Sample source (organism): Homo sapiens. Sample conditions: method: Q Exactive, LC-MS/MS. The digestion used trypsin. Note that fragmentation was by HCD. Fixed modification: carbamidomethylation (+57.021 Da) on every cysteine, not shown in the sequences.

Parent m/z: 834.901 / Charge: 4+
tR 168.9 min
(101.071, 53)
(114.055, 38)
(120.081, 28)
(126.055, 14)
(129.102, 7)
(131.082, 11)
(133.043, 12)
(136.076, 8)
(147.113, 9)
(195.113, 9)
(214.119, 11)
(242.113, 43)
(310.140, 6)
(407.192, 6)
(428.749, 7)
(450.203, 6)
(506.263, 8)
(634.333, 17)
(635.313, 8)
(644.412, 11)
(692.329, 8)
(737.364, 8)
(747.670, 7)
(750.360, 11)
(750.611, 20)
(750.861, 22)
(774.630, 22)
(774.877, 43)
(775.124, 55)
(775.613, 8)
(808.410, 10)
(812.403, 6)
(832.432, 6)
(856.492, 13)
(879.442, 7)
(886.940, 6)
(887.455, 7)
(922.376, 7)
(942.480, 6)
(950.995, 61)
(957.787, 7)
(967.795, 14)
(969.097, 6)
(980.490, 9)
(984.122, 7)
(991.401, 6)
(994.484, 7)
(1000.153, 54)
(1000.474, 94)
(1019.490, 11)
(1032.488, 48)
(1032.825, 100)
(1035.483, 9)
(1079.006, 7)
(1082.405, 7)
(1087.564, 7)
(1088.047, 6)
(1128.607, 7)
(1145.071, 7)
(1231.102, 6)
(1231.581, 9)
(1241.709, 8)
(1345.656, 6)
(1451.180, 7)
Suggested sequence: (+42.01)-AQPPPDVEGDDCLPAYRHLFCPDLLRDK - 0.90
Elemental formula: C146H222N40O46S2
Explained intensity: 70%
Protein: Peroxisomal 2,4-dienoyl-CoA reductase [(3E)-enoyl-CoA-producing] (DECR2, Q9NUI1)
Taxon: Homo sapiens
Neutral mass: 3335.575 Da
Annotation:
Q immonium	101.071
b1	114.055
F immonium	120.081
y1-H2O	129.102
C(cam) immonium	133.043
Y immonium	136.076
y1	147.113
a2	214.119
b2	242.113
int PPD	310.140
int PPPD	407.192
y7^2	428.749
int PPPDV	506.263
y15^3	634.333
y5	644.412
y25^4	750.360
y25^4 M+1	750.611
y25^4 M+2	750.861
y26^4	774.630
y26^4 M+1	774.877
y26^4 M+2	775.124
y7	856.492
y15-NH3^2	942.480
y15^2	950.995
y24^3	967.795
y25^3	1000.153
y26^3	1032.488
y26^3 M+1	1032.825
b19-NH3^2	1079.006
y17^2	1087.564
y18^2	1145.071
y20^2	1231.102
y24^2	1451.180